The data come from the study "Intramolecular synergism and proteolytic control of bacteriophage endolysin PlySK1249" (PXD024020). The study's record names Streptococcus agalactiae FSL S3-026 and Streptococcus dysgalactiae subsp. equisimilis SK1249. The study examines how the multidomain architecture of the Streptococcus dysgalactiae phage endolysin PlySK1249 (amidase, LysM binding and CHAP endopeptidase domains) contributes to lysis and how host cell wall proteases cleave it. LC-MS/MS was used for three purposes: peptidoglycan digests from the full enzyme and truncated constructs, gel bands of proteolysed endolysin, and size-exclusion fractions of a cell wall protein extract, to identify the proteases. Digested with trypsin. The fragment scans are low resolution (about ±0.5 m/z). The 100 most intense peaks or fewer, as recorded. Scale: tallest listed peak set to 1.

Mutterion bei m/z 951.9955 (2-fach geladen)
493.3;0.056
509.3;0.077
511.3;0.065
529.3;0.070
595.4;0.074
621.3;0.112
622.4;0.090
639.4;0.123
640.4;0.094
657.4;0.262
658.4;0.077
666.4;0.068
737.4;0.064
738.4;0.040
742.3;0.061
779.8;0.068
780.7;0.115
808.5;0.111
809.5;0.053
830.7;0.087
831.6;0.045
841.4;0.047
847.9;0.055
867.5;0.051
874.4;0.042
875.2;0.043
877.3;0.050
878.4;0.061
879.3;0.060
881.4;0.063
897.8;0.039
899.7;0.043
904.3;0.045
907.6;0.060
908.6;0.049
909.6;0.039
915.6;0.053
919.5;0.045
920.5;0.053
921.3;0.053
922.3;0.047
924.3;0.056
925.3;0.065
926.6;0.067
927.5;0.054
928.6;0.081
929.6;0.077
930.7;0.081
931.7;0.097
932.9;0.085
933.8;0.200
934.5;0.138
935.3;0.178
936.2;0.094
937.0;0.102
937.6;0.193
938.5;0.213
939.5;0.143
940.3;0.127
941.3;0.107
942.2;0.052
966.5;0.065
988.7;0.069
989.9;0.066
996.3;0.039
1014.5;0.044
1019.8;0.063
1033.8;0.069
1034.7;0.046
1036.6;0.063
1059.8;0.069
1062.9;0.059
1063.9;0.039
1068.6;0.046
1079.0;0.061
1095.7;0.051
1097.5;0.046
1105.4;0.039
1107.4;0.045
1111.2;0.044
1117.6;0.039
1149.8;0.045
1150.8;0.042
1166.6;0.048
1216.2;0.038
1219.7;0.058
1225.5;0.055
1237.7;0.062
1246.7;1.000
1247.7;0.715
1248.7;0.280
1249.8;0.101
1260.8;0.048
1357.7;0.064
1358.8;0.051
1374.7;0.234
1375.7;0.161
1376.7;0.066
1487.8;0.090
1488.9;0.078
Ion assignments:
y5 595.4
y6 +A 666.4
y8 +AA 808.5
y9 +E 937.6
y10 +V 1036.6
y12 +PL 1246.7
y13 +Q 1374.7
y14 +L 1487.8
y16++ +TA 830.7
b6 529.3
b7 +Q 657.4
b9 +PL 867.5
b10 +V 966.5
b11 +E 1095.7
b12 +A 1166.6
b13 +A 1237.7
y9-H2O 919.5
y13-NH3 1357.7
b6-H2O 511.3
b7-H2O 639.4
b13-H2O 1219.7
b7 iso1 658.4
y8 iso1 809.5
y12 iso1 1247.7
y13-NH3 iso1 1358.8
y13 iso1 1375.7
y14 iso1 1488.9
Match: VGSTALQPLVEAAADEFGK, probability 0.99
Molecular formula: C84H135N21O29 | Precursor mass error: +1.6 ppm | Matched intensity: 43% | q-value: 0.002 | Protein: Phosphate-binding protein PstS 1 (pstS1, Q8E5K2) | Location: 36-54 | Neutral mass: 1901.976 Da | Residues the ladder does not order: V1-S3, T4-A5, P8-L9, D15-K19